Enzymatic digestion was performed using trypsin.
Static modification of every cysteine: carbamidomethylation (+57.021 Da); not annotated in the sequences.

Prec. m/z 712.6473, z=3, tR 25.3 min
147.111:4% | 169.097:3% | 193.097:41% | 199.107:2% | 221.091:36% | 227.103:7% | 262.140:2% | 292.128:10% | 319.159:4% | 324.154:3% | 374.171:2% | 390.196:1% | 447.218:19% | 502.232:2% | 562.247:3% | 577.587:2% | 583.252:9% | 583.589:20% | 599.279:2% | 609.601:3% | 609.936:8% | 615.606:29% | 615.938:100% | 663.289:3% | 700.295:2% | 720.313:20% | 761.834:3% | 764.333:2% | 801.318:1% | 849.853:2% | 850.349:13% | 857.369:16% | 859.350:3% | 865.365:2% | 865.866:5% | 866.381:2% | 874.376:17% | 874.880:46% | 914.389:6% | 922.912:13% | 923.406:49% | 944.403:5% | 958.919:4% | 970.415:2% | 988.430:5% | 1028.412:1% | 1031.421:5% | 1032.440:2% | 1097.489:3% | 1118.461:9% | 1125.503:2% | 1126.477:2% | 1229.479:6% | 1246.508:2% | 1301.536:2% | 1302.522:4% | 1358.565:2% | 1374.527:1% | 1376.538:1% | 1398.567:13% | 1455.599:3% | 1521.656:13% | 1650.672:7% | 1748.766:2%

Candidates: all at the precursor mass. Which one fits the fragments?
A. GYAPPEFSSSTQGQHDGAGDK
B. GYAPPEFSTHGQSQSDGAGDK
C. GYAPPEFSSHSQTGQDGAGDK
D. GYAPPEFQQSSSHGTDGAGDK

Best fit: D

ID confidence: firm
Peak labels:
y1+: 147.11
y2+: 262.14
y3+: 319.16
y4+: 390.20
y5+: 447.22
y6+: 562.25
y7+: 663.29
y8+: 720.31
y9+: 857.37
y10+: 944.40
y11+: 1031.42
y12+: 1118.46
y13+: 1246.51
y15+: 1521.66
y16+: 1650.67
y17++: 874.38
y18++: 922.91
y18+++: 615.61
b2+: 221.09
b3+: 292.13
y13-NH3+: 1229.48
y17-NH3++: 865.87
y18-NH3++: 914.39
b13-NH3++: 700.30
b17-NH3++: 865.37
a2+: 193.10
internal AP: 169.10
internal PE-CO: 199.11
internal PE: 227.10
internal PPE: 324.15
internal PEF: 374.17
internal PPEFQ: 599.28